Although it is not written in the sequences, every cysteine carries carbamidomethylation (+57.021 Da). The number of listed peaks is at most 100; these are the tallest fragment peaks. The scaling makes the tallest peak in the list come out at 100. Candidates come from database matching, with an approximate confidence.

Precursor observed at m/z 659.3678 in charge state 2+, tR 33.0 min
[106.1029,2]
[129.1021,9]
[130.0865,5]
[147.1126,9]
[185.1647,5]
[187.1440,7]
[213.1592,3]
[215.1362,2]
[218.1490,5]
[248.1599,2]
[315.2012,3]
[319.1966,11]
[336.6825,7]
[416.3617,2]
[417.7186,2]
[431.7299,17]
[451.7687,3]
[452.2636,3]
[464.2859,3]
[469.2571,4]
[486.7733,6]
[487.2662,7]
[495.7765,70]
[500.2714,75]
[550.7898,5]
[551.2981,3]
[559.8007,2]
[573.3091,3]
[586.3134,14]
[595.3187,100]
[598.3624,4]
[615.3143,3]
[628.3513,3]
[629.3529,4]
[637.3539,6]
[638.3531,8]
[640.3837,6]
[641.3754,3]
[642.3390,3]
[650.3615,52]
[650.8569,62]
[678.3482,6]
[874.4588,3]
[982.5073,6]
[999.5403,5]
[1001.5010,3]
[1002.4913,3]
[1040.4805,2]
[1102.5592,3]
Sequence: VLDRRPFDTAK
ID confidence: confident, 99%
PTMs: none; Monoisotopic mass: 1316.7201 Da; Precursor mass error: +0.7 ppm; Cleavages seen: 6 of 10; Species: Bacillus atrophaeus; Order taken from the database: V1-L2, P6-D8
Identified fragments:
b8++	500.27
y8++	495.78
p-NH3++	650.86
p-H2O++	650.36
b10++	586.31
y3	319.20
y1	147.11
y1-H2O	129.10
y8-NH3++	487.27
y6	678.35
b8-NH3	982.51
y8-H2O++	486.77
b5	640.38
y1-NH3	130.09
b8	999.54
b9++	550.79
y2	218.15
a2	185.16
b2	213.16

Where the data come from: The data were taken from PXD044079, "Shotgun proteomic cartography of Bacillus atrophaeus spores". Organism of origin: Bacillus atrophaeus ATCC 9372. Experimental condition: strain: ATCC 9372; material: spores; extract: SDS-PAGE single band, trypsin digest. Protease for the digest: trypsin. The instrument in this experiment was Q Exactive HF.